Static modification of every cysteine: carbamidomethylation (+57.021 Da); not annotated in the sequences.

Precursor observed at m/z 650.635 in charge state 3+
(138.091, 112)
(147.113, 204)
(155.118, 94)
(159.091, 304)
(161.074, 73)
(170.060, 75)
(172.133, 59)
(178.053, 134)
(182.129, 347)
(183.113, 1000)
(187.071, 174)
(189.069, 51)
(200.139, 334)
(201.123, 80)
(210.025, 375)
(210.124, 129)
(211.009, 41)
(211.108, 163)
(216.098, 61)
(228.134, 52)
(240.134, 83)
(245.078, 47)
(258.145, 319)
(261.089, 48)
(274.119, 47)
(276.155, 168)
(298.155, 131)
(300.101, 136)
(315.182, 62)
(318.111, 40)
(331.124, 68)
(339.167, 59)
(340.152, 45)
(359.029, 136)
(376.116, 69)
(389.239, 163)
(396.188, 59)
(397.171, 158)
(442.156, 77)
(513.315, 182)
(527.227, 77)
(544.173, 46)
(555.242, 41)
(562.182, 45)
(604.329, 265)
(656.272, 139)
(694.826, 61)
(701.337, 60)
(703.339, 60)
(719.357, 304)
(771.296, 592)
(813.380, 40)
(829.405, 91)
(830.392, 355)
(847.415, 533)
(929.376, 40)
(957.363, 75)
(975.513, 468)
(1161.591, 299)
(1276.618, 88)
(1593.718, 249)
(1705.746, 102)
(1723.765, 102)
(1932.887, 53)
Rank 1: QVEGMEDWKQDSQLQ(+0.98)K
Probability correct: 0.99
Next best: none
Modified residues: deamidation on Q15
Formula: C82H128N22O31S
Monoisotopic mass: 1948.8837 Da
Order taken from the database: Q1-V2, G4-M5, S12-Q13
What each peak is:
147.113 y1
276.155 y2
389.239 y3
604.329 y5
719.357 y6
847.415 y7
975.513 y8
1161.591 y9
1276.618 y10
703.339 y11++
1593.718 y13
228.134 b2
258.145 y2-H2O
829.405 y7-H2O
830.392 y7-NH3
694.826 y11-NH3++
1705.746 y14-NH3
210.124 b2-H2O
211.108 b2-NH3
339.167 b3-H2O
340.152 b3-NH3
396.188 b4-H2O
397.171 b4-NH3
527.227 b5-H2O
656.272 b6-H2O
771.296 b7-H2O
200.139 a2
161.074 int GM-CO
187.071 int EG
189.069 int GM
216.098 int SQ
245.078 int ED
261.089 int ME
300.101 int EGM-H2O
315.182 int WK
318.111 int EGM
331.124 int QDS
376.116 int MED
159.091 imm. W

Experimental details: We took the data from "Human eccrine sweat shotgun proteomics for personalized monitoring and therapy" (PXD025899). The sample material stems from Homo sapiens. Sample details: material: eccrine sweat; clinical group: healthy. The enzyme used for digestion was trypsin. Source instrument: Q Exactive Plus. Fragments with a clear isotope pattern were recalculated as singly charged ions.